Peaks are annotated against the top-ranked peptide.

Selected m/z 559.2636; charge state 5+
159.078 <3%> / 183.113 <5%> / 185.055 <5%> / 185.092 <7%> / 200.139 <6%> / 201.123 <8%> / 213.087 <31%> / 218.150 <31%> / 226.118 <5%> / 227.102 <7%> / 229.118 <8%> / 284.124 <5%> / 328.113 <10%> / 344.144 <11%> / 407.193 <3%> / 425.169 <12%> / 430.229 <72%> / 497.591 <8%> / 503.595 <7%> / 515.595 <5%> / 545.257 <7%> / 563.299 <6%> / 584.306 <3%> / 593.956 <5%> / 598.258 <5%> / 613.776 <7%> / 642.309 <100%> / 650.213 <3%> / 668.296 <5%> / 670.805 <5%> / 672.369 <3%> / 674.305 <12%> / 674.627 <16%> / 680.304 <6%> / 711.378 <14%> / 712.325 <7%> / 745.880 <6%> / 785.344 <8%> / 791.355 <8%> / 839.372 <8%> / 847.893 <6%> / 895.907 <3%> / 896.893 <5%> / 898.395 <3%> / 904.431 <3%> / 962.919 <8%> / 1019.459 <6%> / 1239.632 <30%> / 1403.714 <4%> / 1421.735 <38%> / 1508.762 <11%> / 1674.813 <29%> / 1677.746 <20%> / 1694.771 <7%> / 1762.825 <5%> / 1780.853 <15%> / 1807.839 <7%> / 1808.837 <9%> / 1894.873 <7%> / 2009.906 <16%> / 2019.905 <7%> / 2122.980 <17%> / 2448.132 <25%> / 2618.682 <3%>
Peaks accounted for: [(218.150, "y2 +AK"), (430.229, "y4 +PD"), (545.257, "y5 +D"), (642.309, "y6 +P"), (229.118, "b2 +ID"), (344.144, "b3 +D"), (785.344, "b13 2+"), (1019.459, "b17 2+"), (200.139, "y2-H2O"), (2019.905, "b17-H2O"), (201.123, "a2"), (284.124, "internal PDA"), (328.113, "internal DDP"), (425.169, "internal PDPD"), (584.306, "internal PDDKK")]
Match: IDDPDDKKPEDWDKPENIPDPDAK, very likely
Mods: none; Molecular formula: C121H182N30O46; Error: -0.3 ppm; Share of listed intensity explained: 38%; Bonds covered: 8 of 23; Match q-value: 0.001; Measured neutral mass: 2791.282 Da; Stretches of unproven order: I1-D2, P4-D13, K14-N17, P21-D22, A23-K24

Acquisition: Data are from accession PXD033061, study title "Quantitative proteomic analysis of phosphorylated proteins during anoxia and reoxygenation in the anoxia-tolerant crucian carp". Derived from Carassius carassius. The protease used was trypsin. The measurements were made on Q Exactive.